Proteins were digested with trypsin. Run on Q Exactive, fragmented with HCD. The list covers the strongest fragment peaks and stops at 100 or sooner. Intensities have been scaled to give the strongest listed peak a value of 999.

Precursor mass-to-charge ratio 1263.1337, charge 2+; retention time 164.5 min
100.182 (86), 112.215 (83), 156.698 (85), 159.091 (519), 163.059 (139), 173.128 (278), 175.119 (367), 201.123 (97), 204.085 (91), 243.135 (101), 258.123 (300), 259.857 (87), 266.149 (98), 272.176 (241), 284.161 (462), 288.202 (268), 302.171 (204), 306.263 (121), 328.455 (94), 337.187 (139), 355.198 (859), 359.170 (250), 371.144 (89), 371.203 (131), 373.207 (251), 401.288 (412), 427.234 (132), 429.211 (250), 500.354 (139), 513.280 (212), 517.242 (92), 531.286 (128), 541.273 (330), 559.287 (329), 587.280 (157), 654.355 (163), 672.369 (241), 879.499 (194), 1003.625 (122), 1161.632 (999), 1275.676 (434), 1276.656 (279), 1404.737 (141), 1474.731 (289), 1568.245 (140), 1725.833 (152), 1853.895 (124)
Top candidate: SLTAWIESYAQNPNASYEVLLR
Match confidence: confident, 99%
Mods: none
Calculated mass: 2524.2598 Da
Precursor mass error: -2.8 ppm
Matched intensity: 69%
Bonds covered: 12 of 21
Precursor neutral mass: 2524.253 Da
Peak labels: 1161.632 [y10], 355.198 [b4-H2O], 159.091 [imm(W)], 284.161 [b3-H2O], 1275.676 [y11], 401.288 [y3], 175.119 [y1], 541.273 [b5-H2O], 559.287 [b5], 258.123 [int. AW], 173.128 [a2], 288.202 [y2], 373.207 [b4], 359.170 [int. TAW], 429.211 [int. WIE], 672.369 [b6], 302.171 [b3], 879.499 [y7], 654.355 [b6-H2O], 500.354 [y4], 1853.895 [y16], 243.135 [int. IE], 201.123 [b2]